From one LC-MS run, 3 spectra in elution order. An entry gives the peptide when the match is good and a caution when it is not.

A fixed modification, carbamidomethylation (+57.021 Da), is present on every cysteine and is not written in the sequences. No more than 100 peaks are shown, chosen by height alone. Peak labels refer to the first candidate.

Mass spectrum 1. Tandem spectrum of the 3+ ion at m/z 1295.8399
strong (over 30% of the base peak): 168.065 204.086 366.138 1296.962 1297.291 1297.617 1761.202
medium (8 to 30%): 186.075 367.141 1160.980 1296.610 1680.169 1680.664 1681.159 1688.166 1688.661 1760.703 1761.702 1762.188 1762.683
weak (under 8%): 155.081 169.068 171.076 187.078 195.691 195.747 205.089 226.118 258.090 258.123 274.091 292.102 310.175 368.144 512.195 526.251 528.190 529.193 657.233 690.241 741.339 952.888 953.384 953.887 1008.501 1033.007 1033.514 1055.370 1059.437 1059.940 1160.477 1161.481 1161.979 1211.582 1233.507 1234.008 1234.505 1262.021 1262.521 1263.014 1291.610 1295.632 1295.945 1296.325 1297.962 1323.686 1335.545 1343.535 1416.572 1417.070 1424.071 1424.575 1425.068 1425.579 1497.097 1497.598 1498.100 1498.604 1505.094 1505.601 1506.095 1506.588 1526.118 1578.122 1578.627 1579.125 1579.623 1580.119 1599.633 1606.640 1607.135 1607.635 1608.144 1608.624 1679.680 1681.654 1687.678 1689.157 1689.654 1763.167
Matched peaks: ox HexNAc-2H2O at 168.065; ox HexNAc-2H2O M+1 at 169.068; ox HexNAc-H2O at 186.075; ox HexNAc-H2O M+1 at 187.078; ox HexNAc at 204.086; ox HexNAc M+1 at 205.089; int. PC at 258.090; b2 at 258.123; y2 at 310.175; ox HexHexNAc at 366.138; ox HexHexNAc M+1 at 367.141; ox HexHexNAc M+2 at 368.144; ox HexHexNAcFuc at 512.195; y4 at 526.251; ox Hex2HexNAc at 528.190; ox Hex2HexNAc M+1 at 529.193; y6 at 741.339; y9 at 1008.501; Y1++ at 1160.477; Y1++ M+1 at 1160.980; Y1++ M+2 at 1161.481; Y1++ M+3 at 1161.979; Y1+Fuc++ at 1233.507; Y1+Fuc++ M+1 at 1234.008; Y1+Fuc++ M+2 at 1234.505; Y2++ at 1262.021; Y2++ M+1 at 1262.521; Y2++ M+2 at 1263.014; Y4++ at 1424.071; Y4++ M+1 at 1424.575; Y4++ M+2 at 1425.068; Y4++ M+3 at 1425.579; Y5++ at 1505.094; Y5++ M+1 at 1505.601; Y5++ M+2 at 1506.095; Y5++ M+3 at 1506.588
Candidates, best first:
  AWGTPCEM(+15.99)CPAVNTSEYK plus an N-glycan near 1769 Da; its composition is open - strong, 90%

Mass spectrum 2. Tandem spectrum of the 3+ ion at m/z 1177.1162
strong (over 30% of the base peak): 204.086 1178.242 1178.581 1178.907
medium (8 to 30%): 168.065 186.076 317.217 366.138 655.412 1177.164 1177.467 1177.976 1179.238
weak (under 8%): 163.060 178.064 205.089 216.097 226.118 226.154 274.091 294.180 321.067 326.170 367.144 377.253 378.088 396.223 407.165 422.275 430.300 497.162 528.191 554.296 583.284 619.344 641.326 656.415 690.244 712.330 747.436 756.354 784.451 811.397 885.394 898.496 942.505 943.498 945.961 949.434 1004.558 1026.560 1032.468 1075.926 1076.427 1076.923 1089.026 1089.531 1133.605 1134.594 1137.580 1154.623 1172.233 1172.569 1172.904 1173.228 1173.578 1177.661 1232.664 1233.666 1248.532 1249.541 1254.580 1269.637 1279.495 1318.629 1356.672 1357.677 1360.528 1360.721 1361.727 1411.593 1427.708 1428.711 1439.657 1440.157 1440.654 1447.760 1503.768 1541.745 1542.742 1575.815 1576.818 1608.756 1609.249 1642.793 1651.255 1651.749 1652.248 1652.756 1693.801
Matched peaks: ox HexNAc-2H2O at 168.065; ox HexNAc-H2O at 186.076; ox HexNAc at 204.086; ox HexNAc M+1 at 205.089; y2 at 294.180; b2 at 321.067; ox HexHexNAc at 366.138; ox HexHexNAc M+1 at 367.144; b3 at 378.088; ox Hex2HexNAc at 528.191; y4 at 554.296; y5 at 641.326; y6 at 756.354; y7 at 885.394; y8 at 1032.468; Y0++ at 1075.926; Y0++ M+1 at 1076.427; Y0++ M+2 at 1076.923; y10 at 1248.532; y10 M+1 at 1249.541; y11 at 1411.593
Candidates, best first:
  CCGFTNYTDFEDSPYFK plus an N-glycan near 1378 Da; its composition is open - strong, 90%

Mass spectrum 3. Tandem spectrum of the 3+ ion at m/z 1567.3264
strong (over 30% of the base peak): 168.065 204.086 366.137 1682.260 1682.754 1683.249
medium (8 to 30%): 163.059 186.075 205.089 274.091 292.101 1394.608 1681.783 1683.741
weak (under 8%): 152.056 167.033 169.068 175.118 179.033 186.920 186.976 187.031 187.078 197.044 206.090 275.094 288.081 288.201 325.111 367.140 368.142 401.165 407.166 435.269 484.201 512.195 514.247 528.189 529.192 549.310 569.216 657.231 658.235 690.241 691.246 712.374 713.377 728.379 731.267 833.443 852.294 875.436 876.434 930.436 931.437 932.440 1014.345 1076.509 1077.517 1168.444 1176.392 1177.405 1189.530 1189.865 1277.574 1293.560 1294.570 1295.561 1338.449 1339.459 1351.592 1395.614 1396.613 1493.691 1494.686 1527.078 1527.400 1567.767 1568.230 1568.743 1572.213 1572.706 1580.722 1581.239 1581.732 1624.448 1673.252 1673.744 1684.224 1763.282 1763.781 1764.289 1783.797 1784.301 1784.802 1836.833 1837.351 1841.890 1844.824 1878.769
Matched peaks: none made
Candidates, best first: no confident match

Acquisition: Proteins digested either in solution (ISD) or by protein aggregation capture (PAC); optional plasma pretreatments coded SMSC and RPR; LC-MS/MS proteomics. The protease used was trypsin. Precursor fragmentation: HCD.